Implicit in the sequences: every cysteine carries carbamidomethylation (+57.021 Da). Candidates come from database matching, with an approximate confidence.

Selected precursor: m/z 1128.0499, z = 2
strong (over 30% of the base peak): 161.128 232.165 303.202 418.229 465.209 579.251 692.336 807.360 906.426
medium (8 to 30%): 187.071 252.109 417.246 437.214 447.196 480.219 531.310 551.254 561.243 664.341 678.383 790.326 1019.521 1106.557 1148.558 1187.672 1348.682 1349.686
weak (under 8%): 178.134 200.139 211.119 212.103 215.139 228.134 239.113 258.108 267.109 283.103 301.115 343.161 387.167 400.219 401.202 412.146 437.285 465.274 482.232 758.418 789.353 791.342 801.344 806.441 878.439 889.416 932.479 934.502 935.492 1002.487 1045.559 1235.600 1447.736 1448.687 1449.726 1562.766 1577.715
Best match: no peptide assigned
Neutral mass: 2254.085 Da

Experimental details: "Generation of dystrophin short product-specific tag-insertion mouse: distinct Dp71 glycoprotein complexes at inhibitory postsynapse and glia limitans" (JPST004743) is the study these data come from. Sample from Mus musculus. Proteolysis: trypsin. Precursors were fragmented using HCD; instrument: Q Exactive.